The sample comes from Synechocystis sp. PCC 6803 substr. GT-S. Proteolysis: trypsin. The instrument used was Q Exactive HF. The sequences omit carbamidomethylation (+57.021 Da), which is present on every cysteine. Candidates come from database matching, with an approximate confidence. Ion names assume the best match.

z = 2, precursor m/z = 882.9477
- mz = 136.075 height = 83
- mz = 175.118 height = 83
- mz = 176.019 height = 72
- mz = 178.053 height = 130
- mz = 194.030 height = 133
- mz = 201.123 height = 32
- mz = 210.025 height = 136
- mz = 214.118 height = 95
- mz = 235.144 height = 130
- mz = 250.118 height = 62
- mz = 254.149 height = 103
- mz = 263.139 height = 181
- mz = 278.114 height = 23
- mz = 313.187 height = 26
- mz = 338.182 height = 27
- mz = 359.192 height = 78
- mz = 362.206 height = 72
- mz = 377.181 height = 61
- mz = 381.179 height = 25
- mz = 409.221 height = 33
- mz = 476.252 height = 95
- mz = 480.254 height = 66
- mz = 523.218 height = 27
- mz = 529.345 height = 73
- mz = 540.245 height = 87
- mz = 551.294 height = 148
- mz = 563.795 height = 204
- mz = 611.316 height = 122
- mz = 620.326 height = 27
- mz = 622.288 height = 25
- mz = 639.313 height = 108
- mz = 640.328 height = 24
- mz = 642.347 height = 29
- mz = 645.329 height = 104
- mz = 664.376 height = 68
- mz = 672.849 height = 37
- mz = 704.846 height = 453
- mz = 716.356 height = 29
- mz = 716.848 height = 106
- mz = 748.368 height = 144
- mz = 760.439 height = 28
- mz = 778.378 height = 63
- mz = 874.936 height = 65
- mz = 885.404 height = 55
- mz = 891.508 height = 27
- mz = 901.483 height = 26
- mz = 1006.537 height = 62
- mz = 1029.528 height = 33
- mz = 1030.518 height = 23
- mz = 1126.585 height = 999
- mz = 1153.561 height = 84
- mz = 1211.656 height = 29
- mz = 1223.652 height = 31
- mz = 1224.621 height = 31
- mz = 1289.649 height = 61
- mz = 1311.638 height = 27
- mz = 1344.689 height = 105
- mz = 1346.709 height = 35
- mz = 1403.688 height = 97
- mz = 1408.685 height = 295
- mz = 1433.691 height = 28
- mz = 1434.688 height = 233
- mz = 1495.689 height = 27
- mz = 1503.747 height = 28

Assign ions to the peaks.
1126.585 (y10), 563.795 (y10 2+), 263.139 (b2), 235.144 (a2), 611.316 (a5), 639.313 (b5), 645.329 (y11 2+), 1403.688 (y12), 476.252 (b4), 175.118 (y1), 136.075 (imm(Y)), 529.345 (y4), 362.206 (b3), 377.181 (internal-VNY), 1289.649 (y11), 1029.528 (y9), 313.187 (internal-VVN), 901.483 (y7), 622.288 (b5-NH3)

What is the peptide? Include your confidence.
YVVNYPGAEQDLQIR, probability 0.99

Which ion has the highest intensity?
m/z 1126.585 represents y10, namely the last 10 residues (PGAEQDLQIR), charge 1+.

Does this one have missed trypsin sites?
Zero missed sites.